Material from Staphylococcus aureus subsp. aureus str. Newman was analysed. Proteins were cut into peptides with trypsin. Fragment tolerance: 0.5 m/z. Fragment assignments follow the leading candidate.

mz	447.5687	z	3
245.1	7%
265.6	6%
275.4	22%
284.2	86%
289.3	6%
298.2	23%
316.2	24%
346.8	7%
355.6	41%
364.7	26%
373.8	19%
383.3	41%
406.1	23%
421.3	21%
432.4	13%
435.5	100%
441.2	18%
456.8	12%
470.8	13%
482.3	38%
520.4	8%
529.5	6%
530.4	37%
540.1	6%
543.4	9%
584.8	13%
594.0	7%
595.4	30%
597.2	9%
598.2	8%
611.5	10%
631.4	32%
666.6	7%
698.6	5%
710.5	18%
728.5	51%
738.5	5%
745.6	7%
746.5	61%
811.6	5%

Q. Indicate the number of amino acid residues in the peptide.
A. 11 residues.

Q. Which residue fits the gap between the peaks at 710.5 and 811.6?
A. A gap of 101.1 fits threonine (T), residue mass 101.0.

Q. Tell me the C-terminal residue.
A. That is lysine (K).

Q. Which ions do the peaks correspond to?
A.
284.2  y2 +EK(+8.01)
383.3  y3 +V
530.4  y4 +F
631.4  y5 +T
316.2  y5²⁺
746.5  y6 +D
373.8  y6²⁺
482.3  b4
595.4  b5 +I
298.2  b5²⁺
710.5  b6 +D
355.6  b6²⁺
811.6  b7 +T
406.1  b7²⁺
529.5  b9²⁺ +FV
594.0  b10²⁺ +E
364.7  y6-H2O²⁺
421.3  y7-H2O²⁺
543.4  y9-H2O²⁺
611.5  y10-H2O²⁺
289.3  b5-H2O²⁺
346.8  b6-H2O²⁺
470.8  b8-H2O²⁺
520.4  b9-H2O²⁺
584.8  b10-H2O²⁺

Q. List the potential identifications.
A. TK(+8.01)DEIDTFVEK(+8.01)
P(correct): 99%
Other candidates: none

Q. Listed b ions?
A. b4, b5, b6, b7, b9 and b10.

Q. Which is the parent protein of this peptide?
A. Probable glycine dehydrogenase (decarboxylating) subunit 1 (gcvPA, P64217), residues 432 to 442.

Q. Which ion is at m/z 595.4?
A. The ion at m/z 595.4 is b5, corresponding to the first 5 residues (TKDEI), charge 1+.

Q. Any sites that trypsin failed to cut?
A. No, none.